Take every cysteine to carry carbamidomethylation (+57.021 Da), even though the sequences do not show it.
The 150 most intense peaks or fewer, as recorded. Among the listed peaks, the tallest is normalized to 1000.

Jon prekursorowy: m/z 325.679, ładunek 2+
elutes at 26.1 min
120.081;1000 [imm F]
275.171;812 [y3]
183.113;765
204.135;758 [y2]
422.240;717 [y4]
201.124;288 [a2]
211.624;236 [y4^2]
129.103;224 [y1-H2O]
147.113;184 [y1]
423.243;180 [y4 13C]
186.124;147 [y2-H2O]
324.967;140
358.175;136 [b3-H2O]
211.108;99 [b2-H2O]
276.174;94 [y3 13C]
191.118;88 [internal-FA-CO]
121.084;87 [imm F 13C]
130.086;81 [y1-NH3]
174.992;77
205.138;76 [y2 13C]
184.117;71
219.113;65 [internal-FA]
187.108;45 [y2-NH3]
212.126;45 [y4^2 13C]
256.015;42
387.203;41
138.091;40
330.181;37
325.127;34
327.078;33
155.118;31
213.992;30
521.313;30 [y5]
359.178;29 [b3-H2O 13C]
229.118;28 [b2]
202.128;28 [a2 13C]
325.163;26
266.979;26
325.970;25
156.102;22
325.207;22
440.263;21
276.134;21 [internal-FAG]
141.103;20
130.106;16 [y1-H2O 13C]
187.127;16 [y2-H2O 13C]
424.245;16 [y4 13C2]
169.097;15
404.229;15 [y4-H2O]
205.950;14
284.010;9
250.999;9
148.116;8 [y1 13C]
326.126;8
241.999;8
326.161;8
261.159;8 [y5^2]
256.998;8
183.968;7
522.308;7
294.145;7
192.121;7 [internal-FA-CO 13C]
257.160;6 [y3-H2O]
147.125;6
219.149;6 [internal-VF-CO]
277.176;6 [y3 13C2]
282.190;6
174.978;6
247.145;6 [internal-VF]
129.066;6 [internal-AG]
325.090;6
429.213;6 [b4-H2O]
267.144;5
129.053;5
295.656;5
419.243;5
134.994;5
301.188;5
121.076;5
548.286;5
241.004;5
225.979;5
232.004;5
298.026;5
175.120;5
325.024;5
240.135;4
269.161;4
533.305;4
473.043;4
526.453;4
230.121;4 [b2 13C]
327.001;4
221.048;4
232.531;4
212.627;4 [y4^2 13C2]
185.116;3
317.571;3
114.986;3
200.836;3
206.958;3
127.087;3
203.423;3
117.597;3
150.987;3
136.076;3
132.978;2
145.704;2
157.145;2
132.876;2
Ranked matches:
- EVFAGK: 99%
Molecular formula: C30H47N7O9
Calculated monoisotopic mass: 649.3435 Da
Explained intensity: 76%
Bond coverage: 5 of 5
Species: Homo sapiens

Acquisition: Material from Homo sapiens was analysed. Peptides were generated by digestion with trypsin. Ion dissociation was performed by HCD.